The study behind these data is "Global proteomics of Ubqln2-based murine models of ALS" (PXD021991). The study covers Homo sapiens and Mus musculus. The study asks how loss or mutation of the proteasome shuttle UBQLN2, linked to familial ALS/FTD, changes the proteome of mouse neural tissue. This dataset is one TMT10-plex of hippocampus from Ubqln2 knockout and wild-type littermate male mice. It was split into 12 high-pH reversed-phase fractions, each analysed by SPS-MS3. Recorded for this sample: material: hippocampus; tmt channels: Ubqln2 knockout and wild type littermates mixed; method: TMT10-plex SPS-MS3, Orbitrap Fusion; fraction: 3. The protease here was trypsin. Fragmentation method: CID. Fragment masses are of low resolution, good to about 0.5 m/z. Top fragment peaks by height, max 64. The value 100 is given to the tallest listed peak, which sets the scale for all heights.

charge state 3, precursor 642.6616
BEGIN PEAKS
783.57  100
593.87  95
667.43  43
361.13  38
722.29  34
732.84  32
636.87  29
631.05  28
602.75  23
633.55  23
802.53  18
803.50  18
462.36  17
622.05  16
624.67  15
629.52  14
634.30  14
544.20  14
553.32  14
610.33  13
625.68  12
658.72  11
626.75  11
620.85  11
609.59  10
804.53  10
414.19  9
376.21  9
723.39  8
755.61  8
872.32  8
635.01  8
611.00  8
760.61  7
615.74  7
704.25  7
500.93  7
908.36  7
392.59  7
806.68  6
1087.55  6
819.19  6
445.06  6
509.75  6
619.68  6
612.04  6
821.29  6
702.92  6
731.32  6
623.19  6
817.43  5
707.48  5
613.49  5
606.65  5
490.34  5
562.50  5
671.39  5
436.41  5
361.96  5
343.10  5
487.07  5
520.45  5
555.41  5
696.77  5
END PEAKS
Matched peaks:
  361.13 y3
  462.36 y4
  722.29 y6
  821.29 y7
  908.36 y8
  802.53 b6
  553.32 b9++
  667.43 b11++
  732.84 b12++
  783.57 b13++
  704.25 y6-H2O
  610.33 y11-H2O++
  671.39 b5-H2O
  593.87 b10-H2O++
  636.87 precursor-H2O+++
  361.96 y3 13C
  723.39 y6 13C
Best match: [TMT6plex]-TSLASLSESVEMTGER 0.99
Modified residues: a TMT 6/10/11-plex tag on the N-terminus; Formula: C76[13C]4H137N20[15N]O31S; Calculated monoisotopic mass: 1924.9615 Da; Matched intensity: 52%; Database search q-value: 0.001; Neutral mass: 1924.963 Da; Residues the ladder does not order: T1-L6, S7-E8, G14-R16